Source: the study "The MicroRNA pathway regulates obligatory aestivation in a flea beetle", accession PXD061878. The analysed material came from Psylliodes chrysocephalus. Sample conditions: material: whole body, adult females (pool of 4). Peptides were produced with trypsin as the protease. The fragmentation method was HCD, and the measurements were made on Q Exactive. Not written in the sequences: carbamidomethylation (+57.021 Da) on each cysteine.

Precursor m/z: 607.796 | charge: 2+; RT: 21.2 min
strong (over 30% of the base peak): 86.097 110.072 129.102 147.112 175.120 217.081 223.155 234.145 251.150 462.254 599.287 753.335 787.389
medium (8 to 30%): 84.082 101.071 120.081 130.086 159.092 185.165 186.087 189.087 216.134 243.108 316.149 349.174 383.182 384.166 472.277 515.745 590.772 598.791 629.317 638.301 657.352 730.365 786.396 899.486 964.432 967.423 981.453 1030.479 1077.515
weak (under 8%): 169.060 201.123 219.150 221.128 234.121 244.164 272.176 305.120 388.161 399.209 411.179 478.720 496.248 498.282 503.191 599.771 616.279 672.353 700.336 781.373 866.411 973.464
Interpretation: HLCNLDIN[Deamidated]SK
Confidence: very strong, 99%
PTMs: deamidation on N8 | Source protein: Pyruvate kinase (PSYICH_LOCUS8214, A0A9P0GF63) | Taxon: Psylliodes chrysocephalus
Explained peaks:
  84.082 K-NH3 immonium
  86.097 L/I immonium
  110.072 H immonium
  129.102 y1-H2O
  130.086 y1-NH3
  147.112 y1
  216.134 y2-H2O
  223.155 a2
  234.145 y2
  251.150 b2
  316.149 int IN[Deamidated]S
  349.174 y3
  383.182 a3
  388.161 int LCN
  411.179 b3
  462.254 y4
  503.191 int CNLD
  598.791 parent-H2O++
  599.287 parent-NH3++
  638.301 b5
  672.353 y6-H2O
  753.335 b6
  786.396 y7-H2O
  787.389 y7-NH3
  866.411 b7
  964.432 y8
  981.453 b8
  1077.515 y9